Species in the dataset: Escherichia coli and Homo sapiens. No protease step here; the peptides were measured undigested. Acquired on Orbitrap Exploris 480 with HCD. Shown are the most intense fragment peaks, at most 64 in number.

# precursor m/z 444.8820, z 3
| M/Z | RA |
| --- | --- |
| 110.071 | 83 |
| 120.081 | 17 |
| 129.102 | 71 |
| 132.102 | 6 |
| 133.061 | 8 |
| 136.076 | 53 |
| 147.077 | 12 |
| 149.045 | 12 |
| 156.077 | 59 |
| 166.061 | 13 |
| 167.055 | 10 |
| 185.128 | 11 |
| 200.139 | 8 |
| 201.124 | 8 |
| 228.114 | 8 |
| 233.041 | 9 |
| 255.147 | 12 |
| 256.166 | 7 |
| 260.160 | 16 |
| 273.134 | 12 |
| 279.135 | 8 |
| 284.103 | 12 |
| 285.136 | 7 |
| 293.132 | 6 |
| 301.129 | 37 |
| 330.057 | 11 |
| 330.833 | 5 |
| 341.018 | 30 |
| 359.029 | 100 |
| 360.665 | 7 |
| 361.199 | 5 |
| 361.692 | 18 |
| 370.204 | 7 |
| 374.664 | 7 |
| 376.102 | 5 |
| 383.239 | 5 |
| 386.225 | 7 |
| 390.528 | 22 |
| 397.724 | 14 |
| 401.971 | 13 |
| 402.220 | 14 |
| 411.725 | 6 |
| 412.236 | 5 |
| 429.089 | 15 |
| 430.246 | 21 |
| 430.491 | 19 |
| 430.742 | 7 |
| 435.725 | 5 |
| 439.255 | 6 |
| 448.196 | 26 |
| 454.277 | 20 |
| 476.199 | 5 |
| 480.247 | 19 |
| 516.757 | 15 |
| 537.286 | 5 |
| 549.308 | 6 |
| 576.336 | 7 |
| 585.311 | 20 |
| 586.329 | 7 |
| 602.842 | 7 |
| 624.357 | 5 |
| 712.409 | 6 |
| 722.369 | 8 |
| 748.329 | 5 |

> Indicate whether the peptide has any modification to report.
No modification to report.

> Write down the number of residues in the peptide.
The peptide is 10 residues long.

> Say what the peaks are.
110.071: H immonium, 156.077: y1, 136.076: Y immonium, 301.129: b2, 448.196: b3, 390.528: y9(3+), 430.246: MAKV internal, 585.311: y5, 454.277: y4, 361.692: y6(2+), 120.081: F immonium, 516.757: y8(2+), 273.134: a2, 255.147: y2, 722.369: y6, 374.664: b5(2+), 748.329: b5, 383.239: y3

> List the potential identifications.
- YHFYHMAKVH | 99%